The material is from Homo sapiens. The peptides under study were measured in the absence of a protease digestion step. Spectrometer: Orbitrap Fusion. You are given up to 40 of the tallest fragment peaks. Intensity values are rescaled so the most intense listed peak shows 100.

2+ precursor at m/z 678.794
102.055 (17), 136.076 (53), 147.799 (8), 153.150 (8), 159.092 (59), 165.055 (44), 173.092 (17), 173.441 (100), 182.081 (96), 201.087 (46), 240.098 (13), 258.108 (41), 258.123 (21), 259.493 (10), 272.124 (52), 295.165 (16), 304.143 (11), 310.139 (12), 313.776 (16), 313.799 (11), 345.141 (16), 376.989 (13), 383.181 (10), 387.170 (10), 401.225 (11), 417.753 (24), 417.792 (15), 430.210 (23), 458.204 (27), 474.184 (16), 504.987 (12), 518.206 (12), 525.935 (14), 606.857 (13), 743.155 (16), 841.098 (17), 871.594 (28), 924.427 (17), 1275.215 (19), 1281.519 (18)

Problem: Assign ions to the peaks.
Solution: [(102.055, "imm(E)"), (136.076, "imm(Y)"), (159.092, "imm(W)"), (173.092, "a2"), (182.081, "y1"), (201.087, "b2"), (272.124, "b3"), (295.165, "y2"), (345.141, "internal SEQ"), (387.170, "internal EAW"), (430.210, "a4"), (458.204, "b4"), (474.184, "internal SEQE"), (518.206, "internal EAWM")]

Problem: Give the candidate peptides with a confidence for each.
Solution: AEAWMSEQELY, very high

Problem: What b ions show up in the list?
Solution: b2, b3 and b4.